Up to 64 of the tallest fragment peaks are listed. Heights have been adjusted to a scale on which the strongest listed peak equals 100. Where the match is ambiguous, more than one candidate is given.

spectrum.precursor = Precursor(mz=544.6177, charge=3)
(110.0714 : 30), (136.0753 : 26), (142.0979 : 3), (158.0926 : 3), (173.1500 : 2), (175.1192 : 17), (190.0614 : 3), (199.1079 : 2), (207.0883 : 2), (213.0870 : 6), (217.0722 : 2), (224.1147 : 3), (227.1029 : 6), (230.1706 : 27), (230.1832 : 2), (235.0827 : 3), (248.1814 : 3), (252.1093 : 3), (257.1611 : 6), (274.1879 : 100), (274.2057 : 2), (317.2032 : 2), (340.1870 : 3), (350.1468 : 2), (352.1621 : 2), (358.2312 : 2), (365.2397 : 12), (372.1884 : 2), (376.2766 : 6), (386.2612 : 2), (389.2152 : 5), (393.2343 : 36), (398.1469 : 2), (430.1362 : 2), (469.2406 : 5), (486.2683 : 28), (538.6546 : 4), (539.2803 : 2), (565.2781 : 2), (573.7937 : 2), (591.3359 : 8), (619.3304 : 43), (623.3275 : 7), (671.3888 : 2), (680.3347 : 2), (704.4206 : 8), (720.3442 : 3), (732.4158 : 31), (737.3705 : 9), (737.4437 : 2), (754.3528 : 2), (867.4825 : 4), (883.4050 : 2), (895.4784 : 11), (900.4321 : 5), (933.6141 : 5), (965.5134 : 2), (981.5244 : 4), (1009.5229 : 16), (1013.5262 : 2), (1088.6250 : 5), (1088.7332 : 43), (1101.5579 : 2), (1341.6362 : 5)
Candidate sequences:
- [TMT6plex]-YPELYNHPDVR (confidence 99%)
PTMs: a TMT 6/10/11-plex tag on the N-terminus
Formula: C72[13C]4H111N18[15N]O21
Calculated mass: 1630.8306 Da
Error: +0.4 ppm
Share of listed intensity explained: 82%
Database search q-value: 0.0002
Measured neutral mass: 1630.831 Da
Fragment annotation: 175.1192 y(1), 274.1879 y(2), 389.2152 y(3), 486.2683 y(4), 623.3275 y(5), 737.3705 y(6), 900.4321 y(7), 1013.5262 y(8), 393.2343 b(1), 619.3304 b(3), 732.4158 b(4), 895.4784 b(5), 1009.5229 b(6), 573.7937 b(7)^2+, 158.0926 y(1)-NH3, 257.1611 y(2)-NH3, 372.1884 y(3)-NH3, 469.2406 y(4)-NH3, 720.3442 y(6)-NH3, 883.4050 y(7)-NH3, 565.2781 b(7)-NH3^2+, 1341.6362 b(9)-NH3, 365.2397 a(1), 591.3359 a(3), 704.4206 a(4), 867.4825 a(5), 981.5244 a(6), 199.1079 int. PE-CO, 213.0870 int. PD, 224.1147 int. NH-CO, 227.1029 int. PE, 252.1093 int. NH, 340.1870 int. PEL, 350.1468 int. HPD, 754.3528 int. PELYNH, 110.0714 H immonium, 136.0753 Y immonium, 230.1706 intact tag

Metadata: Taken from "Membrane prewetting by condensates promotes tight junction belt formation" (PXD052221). Taxon: Canis lupus familiaris. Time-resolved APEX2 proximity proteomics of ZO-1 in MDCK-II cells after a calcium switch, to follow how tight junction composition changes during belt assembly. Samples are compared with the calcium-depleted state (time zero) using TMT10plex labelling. Conditions of this sample: strain: MDCK-II. Digestion enzyme: trypsin. What were the spectra measured on? Orbitrap Fusion Lumos.